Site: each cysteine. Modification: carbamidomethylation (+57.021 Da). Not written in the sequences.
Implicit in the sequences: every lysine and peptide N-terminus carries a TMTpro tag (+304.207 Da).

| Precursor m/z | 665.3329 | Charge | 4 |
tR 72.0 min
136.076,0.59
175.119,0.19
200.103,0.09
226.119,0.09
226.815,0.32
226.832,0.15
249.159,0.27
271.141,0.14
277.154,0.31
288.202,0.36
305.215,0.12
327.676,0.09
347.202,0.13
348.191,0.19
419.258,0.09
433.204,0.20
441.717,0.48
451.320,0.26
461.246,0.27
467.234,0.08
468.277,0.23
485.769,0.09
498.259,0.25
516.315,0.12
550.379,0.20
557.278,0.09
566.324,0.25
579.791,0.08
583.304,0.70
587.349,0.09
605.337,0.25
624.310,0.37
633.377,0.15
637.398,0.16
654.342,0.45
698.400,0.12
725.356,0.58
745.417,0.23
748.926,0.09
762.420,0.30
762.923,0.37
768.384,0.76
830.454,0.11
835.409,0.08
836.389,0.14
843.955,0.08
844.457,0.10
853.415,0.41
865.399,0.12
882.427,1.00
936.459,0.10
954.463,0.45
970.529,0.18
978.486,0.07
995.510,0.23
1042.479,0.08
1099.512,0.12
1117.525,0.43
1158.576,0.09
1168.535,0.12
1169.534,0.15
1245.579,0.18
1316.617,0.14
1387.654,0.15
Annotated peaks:
* 175.119 = y1 +R
* 347.202 = y3 +AT
* 461.246 = y4 +N
* 624.310 = y5 +Y
* 725.356 = y6 +T
* 853.415 = y7 +Q
* 954.463 = y8 +T
* 1117.525 = y9 +Y
* 1245.579 = y10 +Q
* 1316.617 = y11 +A
* 1387.654 = y12 +A
* 468.277 = b1 +Y
* 583.304 = b2 +D
* 654.342 = b3 +A
* 768.384 = b4 +N
* 882.427 = b5 +N
* 995.510 = b6 +I
* 1158.576 = b7 +Y
* 835.409 = y7-H2O
* 836.389 = y7-NH3
* 936.459 = y8-H2O
* 1099.512 = y9-H2O
* 865.399 = b5-NH3
* 978.486 = b6-NH3
* 200.103 = int(AQ)
* 249.159 = int(IY-CO)
* 271.141 = int(AAQ)
* 277.154 = int(IY)
* 348.191 = int(YLA)
* 136.076 = imm(Y)
* 305.215 = whole tag
Shortlist:
- YDANNIYLAAQYTQTYNATR, 99%
Elemental formula: C112[13C]7H177N29[15N]2O38
Mass error: -0.8 ppm
Matched intensity: 61%
Bonds covered: 18 of 19
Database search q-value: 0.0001
Order not fixed by the main ion series: A18-T19
Looks chimeric with: NWIDKEEYPQSAAIDLR (4+, m/z 664.86): y2 288.202, y4 516.315, y5 587.349, b2 605.337, y7 745.417, y9 970.529

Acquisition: Protease used: trypsin. The data come from Orbitrap Fusion Lumos.